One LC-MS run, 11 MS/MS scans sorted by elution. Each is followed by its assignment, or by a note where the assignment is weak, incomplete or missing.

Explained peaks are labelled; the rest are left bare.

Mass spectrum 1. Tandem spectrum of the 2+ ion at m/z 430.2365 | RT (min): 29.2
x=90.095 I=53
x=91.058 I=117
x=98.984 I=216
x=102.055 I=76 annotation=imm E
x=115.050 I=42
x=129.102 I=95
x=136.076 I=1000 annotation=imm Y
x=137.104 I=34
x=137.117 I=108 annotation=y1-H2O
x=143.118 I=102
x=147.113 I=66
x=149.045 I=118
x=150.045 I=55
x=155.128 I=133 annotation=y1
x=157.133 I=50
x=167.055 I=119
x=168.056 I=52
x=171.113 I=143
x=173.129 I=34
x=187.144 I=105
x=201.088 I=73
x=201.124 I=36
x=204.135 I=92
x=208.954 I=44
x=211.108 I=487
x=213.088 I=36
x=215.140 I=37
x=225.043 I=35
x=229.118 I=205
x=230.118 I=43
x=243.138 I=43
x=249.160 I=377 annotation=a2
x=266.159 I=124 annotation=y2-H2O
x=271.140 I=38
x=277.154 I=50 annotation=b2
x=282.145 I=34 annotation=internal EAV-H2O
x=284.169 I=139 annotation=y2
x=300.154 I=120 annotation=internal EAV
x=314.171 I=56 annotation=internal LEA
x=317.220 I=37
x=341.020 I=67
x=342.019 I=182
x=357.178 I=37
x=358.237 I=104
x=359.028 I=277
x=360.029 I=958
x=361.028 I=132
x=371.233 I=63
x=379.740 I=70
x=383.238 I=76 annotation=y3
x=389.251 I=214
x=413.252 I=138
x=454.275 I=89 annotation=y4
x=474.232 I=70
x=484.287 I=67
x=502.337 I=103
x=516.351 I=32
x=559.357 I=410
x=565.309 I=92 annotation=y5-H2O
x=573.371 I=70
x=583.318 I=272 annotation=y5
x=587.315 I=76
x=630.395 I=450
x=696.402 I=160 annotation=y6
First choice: YLEAVEK[+8.0142], 0.99

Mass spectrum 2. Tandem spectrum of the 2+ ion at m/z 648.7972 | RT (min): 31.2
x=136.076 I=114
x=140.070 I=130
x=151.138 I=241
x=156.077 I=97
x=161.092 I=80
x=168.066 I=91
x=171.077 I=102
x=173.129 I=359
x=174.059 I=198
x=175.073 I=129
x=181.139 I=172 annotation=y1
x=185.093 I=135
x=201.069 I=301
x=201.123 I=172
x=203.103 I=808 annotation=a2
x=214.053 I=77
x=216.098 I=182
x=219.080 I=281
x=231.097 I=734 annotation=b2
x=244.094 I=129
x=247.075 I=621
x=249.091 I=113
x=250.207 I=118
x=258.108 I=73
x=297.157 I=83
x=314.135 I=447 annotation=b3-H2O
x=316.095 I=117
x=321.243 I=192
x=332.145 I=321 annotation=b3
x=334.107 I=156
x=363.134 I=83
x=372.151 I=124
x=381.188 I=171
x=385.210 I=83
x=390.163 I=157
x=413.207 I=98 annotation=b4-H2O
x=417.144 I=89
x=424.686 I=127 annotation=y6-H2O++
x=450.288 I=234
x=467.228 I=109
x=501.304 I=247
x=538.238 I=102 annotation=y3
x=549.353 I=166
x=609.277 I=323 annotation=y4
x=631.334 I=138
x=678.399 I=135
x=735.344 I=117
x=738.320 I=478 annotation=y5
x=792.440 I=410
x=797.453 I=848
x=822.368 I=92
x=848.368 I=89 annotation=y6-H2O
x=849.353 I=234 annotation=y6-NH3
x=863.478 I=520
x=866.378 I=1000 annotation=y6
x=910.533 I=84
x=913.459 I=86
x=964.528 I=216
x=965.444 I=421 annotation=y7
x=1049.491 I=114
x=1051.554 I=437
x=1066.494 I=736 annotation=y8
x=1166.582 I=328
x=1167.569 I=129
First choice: TETVQEAC[+125.0477]ER[+6.0201], 0.90

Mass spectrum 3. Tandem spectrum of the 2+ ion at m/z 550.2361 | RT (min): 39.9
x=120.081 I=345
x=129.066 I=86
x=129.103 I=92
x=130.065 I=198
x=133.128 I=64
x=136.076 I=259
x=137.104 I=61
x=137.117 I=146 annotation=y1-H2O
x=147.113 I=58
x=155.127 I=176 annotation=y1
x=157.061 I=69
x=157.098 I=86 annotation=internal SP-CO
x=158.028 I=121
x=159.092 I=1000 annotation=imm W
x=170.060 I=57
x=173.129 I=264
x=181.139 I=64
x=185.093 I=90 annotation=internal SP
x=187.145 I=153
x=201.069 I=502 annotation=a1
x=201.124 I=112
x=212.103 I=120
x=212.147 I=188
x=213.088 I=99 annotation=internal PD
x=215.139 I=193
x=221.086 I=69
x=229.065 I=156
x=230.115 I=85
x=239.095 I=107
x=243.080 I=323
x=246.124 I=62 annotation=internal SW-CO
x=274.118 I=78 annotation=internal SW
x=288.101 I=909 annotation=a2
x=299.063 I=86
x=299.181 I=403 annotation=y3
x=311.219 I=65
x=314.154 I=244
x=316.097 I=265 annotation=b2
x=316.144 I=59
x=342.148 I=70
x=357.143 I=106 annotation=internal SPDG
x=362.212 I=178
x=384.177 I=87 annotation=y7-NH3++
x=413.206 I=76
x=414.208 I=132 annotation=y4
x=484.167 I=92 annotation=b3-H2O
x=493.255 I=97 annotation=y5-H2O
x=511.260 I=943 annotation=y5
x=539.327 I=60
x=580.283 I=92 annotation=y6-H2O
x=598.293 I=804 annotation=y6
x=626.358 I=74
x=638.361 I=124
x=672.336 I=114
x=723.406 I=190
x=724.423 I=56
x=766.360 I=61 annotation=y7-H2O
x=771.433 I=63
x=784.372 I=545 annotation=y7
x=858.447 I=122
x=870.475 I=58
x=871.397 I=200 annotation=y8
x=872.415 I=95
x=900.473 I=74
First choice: C[+125.0477]SWSPDGSK[+8.0142], 0.90

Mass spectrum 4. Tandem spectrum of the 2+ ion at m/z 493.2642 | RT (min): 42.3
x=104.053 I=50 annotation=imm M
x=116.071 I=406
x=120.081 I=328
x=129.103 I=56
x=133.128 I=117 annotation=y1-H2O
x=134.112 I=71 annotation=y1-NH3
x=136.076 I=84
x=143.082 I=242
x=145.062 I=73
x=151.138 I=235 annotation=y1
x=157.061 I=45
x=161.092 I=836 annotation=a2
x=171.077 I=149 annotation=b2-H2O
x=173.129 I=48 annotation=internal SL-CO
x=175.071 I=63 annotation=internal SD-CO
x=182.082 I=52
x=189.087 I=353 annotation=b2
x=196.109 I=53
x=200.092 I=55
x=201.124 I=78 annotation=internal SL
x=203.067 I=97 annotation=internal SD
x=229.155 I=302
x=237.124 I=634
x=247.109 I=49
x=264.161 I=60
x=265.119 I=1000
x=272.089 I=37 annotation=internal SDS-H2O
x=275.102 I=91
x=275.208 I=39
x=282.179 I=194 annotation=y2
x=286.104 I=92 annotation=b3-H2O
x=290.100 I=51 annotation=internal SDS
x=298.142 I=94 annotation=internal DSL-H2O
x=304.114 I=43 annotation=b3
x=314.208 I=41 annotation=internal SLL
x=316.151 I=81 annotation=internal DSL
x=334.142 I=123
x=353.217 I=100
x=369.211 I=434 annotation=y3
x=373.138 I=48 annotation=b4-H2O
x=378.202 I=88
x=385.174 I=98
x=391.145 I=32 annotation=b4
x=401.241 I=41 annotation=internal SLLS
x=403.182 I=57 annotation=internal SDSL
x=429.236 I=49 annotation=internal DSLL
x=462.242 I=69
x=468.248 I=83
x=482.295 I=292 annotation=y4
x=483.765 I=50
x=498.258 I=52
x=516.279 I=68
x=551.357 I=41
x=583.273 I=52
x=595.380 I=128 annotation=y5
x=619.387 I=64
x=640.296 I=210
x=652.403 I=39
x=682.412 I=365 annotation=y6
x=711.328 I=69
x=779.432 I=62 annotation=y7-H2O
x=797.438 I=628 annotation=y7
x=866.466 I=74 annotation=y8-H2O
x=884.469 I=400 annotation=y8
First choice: TSDSLLSMK[+4.0251], 0.99

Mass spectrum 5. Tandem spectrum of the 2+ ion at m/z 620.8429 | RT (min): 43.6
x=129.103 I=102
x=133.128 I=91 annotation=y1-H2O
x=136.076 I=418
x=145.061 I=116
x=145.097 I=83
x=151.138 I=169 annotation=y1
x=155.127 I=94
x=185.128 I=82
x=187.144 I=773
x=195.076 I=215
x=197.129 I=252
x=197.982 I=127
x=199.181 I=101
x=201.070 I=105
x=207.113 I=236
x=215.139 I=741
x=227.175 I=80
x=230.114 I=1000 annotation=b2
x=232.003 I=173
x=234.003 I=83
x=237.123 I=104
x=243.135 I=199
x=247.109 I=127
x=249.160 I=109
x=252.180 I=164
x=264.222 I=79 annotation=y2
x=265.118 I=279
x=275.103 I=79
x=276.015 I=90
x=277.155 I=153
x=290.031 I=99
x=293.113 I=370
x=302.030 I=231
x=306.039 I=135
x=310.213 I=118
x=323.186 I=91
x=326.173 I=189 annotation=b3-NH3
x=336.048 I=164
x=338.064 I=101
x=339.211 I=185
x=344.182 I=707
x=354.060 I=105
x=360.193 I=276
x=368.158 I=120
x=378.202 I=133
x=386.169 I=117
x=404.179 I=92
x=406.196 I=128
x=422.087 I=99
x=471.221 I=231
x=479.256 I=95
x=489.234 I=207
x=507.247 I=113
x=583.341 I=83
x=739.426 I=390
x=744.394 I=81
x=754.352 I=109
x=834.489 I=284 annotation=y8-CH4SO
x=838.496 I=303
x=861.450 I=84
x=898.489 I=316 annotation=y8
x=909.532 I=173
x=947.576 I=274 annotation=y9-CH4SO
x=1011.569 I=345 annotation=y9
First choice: TQIGM[+15.9949]TESLLK[+4.0251], 0.45

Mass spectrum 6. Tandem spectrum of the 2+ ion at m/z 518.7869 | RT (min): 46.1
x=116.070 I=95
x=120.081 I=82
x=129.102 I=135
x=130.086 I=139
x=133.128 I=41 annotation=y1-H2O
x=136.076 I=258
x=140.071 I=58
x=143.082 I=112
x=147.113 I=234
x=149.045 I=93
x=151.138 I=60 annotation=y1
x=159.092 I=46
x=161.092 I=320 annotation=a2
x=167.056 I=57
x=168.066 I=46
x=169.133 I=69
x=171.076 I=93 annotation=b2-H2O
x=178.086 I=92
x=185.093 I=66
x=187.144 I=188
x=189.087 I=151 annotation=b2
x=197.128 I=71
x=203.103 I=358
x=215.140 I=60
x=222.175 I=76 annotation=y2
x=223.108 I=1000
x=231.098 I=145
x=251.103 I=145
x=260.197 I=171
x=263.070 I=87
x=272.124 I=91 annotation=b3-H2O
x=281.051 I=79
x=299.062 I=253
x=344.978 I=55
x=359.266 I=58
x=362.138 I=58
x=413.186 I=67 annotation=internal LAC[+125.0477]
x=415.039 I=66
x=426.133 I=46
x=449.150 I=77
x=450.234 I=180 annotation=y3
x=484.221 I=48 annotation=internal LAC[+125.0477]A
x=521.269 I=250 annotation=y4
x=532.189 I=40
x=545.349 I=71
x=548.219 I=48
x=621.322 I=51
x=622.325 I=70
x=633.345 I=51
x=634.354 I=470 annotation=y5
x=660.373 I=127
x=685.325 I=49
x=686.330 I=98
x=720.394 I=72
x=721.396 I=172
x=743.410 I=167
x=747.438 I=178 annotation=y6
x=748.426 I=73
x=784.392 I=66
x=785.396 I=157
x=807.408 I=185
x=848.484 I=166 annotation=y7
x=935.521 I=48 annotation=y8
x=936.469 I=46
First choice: TSTILAC[+125.0477]AK[+4.0251], 0.90

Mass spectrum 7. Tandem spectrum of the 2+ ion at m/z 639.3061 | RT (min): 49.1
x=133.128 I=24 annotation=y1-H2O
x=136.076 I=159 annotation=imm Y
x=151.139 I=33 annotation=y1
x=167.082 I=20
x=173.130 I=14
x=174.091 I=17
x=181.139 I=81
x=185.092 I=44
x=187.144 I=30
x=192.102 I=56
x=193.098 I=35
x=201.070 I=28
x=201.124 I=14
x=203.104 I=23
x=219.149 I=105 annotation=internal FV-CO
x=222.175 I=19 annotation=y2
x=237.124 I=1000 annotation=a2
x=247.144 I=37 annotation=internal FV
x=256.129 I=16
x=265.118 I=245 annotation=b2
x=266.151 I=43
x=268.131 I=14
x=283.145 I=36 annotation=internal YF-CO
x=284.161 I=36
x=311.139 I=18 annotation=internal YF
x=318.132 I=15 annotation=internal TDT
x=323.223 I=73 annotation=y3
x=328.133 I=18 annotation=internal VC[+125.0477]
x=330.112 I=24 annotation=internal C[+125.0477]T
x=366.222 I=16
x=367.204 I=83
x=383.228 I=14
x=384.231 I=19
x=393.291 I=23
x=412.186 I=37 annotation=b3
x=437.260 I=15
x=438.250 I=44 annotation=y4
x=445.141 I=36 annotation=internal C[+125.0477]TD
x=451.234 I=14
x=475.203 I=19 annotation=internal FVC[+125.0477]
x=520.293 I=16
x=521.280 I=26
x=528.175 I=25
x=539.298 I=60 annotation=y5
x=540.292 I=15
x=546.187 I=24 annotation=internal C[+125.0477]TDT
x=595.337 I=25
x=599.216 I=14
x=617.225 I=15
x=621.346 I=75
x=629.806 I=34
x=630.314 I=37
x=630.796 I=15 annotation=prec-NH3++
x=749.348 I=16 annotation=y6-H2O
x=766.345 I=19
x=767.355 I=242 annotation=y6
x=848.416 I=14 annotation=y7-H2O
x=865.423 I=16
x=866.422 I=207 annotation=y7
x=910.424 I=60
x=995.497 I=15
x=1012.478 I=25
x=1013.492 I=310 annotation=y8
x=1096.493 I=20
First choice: TYFVC[+125.0477]TDTAK[+4.0251], 0.90

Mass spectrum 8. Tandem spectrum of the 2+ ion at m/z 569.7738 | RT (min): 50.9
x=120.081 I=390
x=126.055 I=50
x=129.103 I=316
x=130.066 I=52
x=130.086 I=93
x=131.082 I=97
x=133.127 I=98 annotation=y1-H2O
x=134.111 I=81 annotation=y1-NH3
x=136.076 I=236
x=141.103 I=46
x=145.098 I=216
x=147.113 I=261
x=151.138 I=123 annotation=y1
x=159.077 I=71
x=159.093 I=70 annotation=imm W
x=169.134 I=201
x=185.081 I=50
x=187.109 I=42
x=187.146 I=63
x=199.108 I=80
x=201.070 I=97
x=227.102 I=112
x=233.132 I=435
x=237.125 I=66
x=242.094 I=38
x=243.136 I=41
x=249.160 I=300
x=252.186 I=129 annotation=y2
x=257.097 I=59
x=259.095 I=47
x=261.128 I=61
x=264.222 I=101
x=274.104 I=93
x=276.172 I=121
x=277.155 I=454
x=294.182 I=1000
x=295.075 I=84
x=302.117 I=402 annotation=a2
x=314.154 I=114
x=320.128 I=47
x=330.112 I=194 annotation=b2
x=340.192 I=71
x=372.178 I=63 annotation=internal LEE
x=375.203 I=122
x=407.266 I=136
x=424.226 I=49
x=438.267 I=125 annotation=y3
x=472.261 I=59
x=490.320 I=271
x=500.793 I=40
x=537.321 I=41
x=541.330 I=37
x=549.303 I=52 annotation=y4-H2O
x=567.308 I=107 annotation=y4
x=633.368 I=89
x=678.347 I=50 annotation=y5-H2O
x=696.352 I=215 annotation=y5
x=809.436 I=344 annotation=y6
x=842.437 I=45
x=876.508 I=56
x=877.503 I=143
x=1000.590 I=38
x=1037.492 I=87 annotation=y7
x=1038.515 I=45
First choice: TC[+125.0477]LEEWTK[+4.0251], 0.90

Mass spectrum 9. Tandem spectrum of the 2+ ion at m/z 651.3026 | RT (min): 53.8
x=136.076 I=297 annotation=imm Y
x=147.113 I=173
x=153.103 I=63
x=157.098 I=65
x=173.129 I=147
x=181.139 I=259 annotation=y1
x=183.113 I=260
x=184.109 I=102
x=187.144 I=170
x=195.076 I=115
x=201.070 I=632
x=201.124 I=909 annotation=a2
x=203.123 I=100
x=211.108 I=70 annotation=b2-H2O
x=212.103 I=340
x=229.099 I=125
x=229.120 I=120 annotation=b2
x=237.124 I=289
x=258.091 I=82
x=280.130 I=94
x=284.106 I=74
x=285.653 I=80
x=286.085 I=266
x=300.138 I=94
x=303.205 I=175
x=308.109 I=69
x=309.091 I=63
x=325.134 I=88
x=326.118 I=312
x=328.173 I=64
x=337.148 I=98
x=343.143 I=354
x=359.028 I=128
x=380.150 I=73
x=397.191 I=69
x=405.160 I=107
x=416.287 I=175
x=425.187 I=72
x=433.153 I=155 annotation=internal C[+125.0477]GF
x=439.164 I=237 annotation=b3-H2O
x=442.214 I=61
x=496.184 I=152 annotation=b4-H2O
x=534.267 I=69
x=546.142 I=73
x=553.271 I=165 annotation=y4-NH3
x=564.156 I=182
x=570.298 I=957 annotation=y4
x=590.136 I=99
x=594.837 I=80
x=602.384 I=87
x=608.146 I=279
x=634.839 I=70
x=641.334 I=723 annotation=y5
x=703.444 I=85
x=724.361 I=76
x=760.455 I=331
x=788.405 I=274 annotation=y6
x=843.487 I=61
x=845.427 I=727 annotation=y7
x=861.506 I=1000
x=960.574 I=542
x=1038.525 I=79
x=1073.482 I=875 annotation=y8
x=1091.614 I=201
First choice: EVC[+125.0477]GFAPYER[+6.0201], 0.90

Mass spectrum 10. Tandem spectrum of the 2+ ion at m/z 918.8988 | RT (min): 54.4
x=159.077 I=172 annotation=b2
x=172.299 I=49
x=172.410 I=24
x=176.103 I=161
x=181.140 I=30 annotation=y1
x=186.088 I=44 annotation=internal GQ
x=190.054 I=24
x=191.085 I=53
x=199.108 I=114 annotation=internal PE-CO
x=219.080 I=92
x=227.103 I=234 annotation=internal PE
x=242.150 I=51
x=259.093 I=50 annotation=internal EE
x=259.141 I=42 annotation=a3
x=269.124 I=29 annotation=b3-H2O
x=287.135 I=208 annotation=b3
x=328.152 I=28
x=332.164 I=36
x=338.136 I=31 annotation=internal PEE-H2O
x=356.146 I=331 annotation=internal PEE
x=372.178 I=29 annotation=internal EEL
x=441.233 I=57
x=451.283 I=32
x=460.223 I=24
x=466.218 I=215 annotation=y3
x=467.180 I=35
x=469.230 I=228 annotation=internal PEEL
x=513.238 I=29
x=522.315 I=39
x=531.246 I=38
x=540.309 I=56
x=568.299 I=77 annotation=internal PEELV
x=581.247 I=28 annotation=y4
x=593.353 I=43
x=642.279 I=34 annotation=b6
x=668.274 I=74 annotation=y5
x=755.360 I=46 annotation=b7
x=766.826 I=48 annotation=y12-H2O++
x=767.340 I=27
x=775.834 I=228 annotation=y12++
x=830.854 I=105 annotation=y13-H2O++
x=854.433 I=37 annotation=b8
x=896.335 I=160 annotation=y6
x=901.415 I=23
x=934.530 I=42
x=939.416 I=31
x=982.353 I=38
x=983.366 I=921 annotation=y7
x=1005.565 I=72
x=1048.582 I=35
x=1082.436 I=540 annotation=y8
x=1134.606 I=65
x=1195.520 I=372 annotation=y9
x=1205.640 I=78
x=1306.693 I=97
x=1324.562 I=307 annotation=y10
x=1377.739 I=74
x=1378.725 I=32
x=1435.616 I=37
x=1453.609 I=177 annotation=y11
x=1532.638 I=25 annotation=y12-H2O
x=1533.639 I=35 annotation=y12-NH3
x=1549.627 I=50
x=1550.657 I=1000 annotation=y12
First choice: TGQPEELVSC[+125.0477]SDC[+125.0477]GR[+6.0201], 0.90

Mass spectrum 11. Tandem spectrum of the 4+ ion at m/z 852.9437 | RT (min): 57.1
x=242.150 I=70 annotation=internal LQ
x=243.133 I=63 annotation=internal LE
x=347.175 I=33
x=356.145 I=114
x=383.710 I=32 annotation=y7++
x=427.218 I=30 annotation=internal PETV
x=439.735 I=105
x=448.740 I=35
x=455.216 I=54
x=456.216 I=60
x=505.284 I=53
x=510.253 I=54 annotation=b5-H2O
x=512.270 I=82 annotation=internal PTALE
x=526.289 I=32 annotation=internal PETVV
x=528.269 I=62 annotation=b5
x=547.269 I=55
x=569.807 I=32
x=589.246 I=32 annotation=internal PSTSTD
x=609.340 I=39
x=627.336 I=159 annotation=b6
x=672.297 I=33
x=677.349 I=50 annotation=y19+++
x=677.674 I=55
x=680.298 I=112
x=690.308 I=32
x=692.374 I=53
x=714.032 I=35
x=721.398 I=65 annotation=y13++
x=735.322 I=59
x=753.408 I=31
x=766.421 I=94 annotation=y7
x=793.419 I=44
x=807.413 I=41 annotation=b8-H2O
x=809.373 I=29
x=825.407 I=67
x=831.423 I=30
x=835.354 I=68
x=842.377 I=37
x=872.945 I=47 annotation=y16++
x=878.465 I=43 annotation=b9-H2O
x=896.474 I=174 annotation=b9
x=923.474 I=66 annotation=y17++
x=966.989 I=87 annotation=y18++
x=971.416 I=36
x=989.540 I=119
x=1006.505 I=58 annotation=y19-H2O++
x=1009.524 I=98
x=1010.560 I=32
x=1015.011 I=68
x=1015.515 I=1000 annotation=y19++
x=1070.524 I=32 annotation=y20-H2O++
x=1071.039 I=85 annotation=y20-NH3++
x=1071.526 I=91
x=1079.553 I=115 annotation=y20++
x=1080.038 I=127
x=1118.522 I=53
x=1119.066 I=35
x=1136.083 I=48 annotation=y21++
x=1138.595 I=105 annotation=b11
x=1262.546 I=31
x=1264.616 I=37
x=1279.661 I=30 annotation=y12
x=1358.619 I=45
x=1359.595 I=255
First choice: TPETVVPTALELQPSTSTDR[+6.0201]PVTSEPTSQATR[+6.0201], 0.90

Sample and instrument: Sample from Homo sapiens. Conditions of this sample: strain: HAP1; material: cells; dose: 5 µM; time: 4 hours; extract: diGly (ubiquitin remnant) peptide enrichment. The proteins underwent trypsin digestion. Fragment spectra were generated by HCD and measured on Q Exactive Plus.